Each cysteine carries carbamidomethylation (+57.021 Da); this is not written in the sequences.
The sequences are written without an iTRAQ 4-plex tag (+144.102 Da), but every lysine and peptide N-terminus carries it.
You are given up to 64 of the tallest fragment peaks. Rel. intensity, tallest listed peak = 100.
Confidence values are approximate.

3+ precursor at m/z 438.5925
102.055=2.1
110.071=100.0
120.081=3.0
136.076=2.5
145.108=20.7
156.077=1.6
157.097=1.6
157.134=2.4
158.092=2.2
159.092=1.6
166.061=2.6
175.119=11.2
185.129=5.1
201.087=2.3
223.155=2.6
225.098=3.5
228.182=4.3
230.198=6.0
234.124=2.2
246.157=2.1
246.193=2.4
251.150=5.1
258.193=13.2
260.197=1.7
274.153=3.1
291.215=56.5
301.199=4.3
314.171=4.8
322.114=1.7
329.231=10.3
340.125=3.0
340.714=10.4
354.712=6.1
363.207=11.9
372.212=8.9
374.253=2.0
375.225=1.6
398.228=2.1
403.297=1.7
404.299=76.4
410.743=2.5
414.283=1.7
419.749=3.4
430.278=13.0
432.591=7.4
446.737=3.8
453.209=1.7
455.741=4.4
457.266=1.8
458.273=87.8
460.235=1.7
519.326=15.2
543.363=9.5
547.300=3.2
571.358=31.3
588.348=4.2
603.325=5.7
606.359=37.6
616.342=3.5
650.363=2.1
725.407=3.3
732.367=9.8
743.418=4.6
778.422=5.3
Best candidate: LAELHSDLK
Chance of being right: 99%
Alternatives: nothing close
Chemical formula: C53[13C]6H100N14[15N]2O17
Precursor error: -2.9 ppm
From protein: Alpha-2-macroglobulin receptor-associated protein (Lrpap1, P55302)
Residues: 79-87
Protein's organism: Mus musculus
Observed mass: 1312.756 Da
Residues whose order the peaks leave open: none
Peak assignments: 102.055 Imm-E; 110.071 Imm-H; 145.108 intact tag; 201.087 int. AE; 223.155 int. LH-CO; 225.098 int. HS; 230.198 a1; 251.150 int. LH; 258.193 b1; 291.215 y1; 314.171 int. AEL; 322.114 int. HSD-H2O; 329.231 b2; 340.125 int. HSD; 354.712 b5^2; 363.207 y5-H2O^2; 372.212 y5^2; 398.228 b6^2; 404.299 y2; 419.749 y6-H2O^2; 430.278 a3; 432.591 prec-H2O^3; 446.737 b7-H2O^2; 453.209 int. LHSD; 455.741 b7^2; 458.273 b3; 519.326 y3; 543.363 a4; 571.358 b4; 588.348 y4-H2O; 606.359 y4; 725.407 y5-H2O; 743.418 y5

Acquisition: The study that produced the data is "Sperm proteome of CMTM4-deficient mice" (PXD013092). Organism: Mus musculus. Experimental condition: material: sperm; itraq mix: Cmtm4 knockout and wild type. The protease here was trypsin. Measured on Q Exactive.